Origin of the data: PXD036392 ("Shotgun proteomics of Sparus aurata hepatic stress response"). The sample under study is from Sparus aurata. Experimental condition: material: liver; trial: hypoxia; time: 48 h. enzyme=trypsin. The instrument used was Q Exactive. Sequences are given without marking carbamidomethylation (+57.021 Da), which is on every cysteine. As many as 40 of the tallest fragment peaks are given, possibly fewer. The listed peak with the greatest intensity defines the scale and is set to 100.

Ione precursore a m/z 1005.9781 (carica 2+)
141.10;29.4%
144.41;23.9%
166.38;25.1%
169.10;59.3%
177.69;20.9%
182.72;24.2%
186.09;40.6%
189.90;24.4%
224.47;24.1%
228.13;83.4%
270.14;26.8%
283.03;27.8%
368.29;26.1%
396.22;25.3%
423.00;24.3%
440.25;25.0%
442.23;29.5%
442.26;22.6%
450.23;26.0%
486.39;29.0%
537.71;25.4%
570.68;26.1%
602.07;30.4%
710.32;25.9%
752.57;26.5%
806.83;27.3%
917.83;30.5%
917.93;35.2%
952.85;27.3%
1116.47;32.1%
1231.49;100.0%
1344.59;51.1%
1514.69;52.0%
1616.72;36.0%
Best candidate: LNPATGLIDYDQMEMTAK - 0.90
Precursor mass error: -1.1 ppm | Explained intensity: 39% | Bond coverage: 8 of 17 | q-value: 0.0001 | From protein: Serine hydroxymethyltransferase (SHMT2, A0A671XUY7) | Position in protein: 211-228 | Taxon: Sparus aurata
Fragment annotation: 228.13 [b2] | 270.14 [PAT internal] | 396.22 [b4] | 440.25 [PATGL internal] | 450.23 [y4] | 710.32 [y6] | 1116.47 [y9] | 1231.49 [y10] | 1344.59 [y11] | 1514.69 [y13]